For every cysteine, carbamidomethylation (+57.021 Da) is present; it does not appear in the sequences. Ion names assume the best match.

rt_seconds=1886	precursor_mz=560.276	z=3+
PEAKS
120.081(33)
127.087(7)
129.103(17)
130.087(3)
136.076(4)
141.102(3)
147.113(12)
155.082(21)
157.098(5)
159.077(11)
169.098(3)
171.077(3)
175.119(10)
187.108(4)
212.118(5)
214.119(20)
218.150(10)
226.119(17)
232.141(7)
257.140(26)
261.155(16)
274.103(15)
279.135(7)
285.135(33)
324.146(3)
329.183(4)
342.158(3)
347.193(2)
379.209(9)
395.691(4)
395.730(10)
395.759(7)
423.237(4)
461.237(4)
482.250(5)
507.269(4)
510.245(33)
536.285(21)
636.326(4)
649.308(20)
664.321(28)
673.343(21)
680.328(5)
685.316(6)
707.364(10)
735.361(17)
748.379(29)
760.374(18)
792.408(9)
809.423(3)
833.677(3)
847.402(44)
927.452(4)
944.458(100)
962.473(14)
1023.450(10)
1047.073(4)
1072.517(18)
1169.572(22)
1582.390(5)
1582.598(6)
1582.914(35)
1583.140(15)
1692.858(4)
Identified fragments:
imm(F): 120.081
int(GP-CO): 127.087
imm(Y): 136.076
int(PA-CO): 141.102
int(GP): 155.082
int(PA): 169.098
int(GPA): 226.119
a_2: 257.140
y_2: 279.135
b_2: 285.135
b_3-H2O: 324.146
b_3: 342.158
a_5: 482.250
b_5: 510.245
y_4: 536.285
a_7: 636.326
b_7: 664.321
y_5: 673.343
a_8: 707.364
b_8: 735.361
y_6: 760.374
y_7: 847.402
y_8: 944.458
y_10: 1072.517
y_11: 1169.572
Sequence: HFGPAPGAPSSHTRPY (prob. 99%)
PTMs: none
Elemental formula: C76H107N23O21
Calculated monoisotopic mass: 1677.8012 Da
Explained intensity: 58%
Bonds covered: 11 of 15
Observed mass: 1677.806 Da

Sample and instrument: Sample organism: Schistosoma mansoni. The sample: material: esophageal fragment; time: adult, 45 days after mouse infection. The protein sample was treated with trypsin for digestion.